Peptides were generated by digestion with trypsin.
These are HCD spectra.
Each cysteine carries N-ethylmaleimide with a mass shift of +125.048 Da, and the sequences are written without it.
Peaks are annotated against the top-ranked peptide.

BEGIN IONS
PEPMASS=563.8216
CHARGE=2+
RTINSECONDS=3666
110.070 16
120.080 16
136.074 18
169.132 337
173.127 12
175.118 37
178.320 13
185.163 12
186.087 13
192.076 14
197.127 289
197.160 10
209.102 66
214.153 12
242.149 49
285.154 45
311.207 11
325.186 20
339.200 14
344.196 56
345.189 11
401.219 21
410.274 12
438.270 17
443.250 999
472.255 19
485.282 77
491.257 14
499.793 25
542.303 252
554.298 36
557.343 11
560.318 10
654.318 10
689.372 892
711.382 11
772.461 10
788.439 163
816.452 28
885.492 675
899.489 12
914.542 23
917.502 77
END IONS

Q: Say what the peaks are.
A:
175.118: y1
485.282: y4
542.303: y5
689.372: y6
345.189: y6^2
788.439: y7
885.492: y8
443.250: y8^2
499.793: y9^2
242.149: b3
339.200: b4
438.270: b5
214.153: a3
311.207: a4
410.274: a5
169.132: internal PV-CO
197.127: internal PV
344.196: internal PVF
401.219: internal PVFG
120.080: imm F

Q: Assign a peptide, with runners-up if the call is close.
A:
  AGIPVFGPNVR - 0.99

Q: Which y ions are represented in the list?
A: y1, y4, y5, y6, y7, y8 and y9.

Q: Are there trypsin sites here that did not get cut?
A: It has none.